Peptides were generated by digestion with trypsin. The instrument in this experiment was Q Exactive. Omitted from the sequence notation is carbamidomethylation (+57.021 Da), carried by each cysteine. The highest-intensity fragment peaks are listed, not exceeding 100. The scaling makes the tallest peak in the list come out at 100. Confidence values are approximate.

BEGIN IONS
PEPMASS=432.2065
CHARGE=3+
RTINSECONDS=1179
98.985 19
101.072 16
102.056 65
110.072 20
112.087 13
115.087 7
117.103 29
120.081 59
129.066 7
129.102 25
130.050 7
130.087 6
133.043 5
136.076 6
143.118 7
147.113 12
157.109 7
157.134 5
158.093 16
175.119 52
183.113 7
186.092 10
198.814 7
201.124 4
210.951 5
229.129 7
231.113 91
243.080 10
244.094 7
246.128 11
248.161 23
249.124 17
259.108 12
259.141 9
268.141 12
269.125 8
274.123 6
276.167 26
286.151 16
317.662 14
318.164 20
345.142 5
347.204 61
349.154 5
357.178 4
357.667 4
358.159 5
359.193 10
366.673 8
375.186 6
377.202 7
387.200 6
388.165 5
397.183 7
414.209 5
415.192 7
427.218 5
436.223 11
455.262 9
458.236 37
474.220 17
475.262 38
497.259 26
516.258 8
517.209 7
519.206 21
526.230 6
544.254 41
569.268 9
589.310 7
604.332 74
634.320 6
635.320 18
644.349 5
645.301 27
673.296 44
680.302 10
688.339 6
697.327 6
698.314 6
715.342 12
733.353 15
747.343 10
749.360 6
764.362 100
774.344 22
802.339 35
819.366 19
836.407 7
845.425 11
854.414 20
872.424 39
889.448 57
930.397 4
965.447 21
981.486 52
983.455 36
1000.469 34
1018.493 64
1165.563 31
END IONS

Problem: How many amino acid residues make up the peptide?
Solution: 10 amino acid residues.

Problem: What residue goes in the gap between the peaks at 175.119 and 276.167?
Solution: Peak-to-peak difference 101.048; matches threonine (T), residue mass 101.048.

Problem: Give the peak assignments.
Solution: [(175.119, "y1 +R"), (276.167, "y2 +T"), (347.204, "y3 +A"), (475.262, "y4 +Q"), (733.353, "y6 +EE"), (889.448, "y7 +R"), (1018.493, "y8 +E"), (1165.563, "y9 +F"), (157.109, "y1-H2O"), (158.093, "y1-NH3"), (259.141, "y2-NH3"), (458.236, "y4-NH3"), (229.129, "y4-H2O++"), (715.342, "y6-H2O"), (872.424, "y7-NH3"), (436.223, "y7-H2O++"), (259.108, "b2-H2O"), (544.254, "b4-H2O"), (673.296, "b5-H2O"), (802.339, "b6-H2O"), (930.397, "b7-H2O"), (102.056, "a1"), (249.124, "a2"), (268.141, "ER-H2O internal"), (286.151, "ER internal"), (397.183, "ERE-H2O internal"), (415.192, "ERE internal"), (101.072, "Imm-Q"), (112.087, "Imm-R-NH3"), (120.081, "Imm-F")]

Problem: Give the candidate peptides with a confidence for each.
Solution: EFEREEQATR 99%

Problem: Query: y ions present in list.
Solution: y1, y2, y3, y4, y6, y7, y8 and y9.